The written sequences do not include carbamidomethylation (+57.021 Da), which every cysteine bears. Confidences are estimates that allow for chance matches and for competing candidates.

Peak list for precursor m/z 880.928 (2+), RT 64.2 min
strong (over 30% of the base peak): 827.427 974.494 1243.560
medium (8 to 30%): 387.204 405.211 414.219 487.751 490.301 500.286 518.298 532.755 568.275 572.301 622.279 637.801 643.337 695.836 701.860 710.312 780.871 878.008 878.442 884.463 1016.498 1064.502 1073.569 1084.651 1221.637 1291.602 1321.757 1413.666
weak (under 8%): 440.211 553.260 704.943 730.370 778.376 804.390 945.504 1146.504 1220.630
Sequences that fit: {"SLFGLPSEFSGTDTFR": "90%"}
Modified residues: none; Cleavages seen: 5 of 15; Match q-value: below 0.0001; Measured neutral mass: 1759.841 Da; Residues the ladder does not order: S1-L2, S7-R16
Fragment matches: 387.204 b4-H2O; 405.211 b4; 490.301 a5; 500.286 b5-H2O; 518.298 b5; 622.279 y11^2+; 780.871 y14^2+; 1146.504 y10; 1243.560 y11; 1413.666 y13

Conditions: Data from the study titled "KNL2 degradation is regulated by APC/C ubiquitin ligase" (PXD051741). The sample was sourced from Arabidopsis thaliana. Recorded for this sample: extract: IgG bead affinity purification, in-gel tryptic digest. Digest: trypsin. What were the spectra measured on? maXis.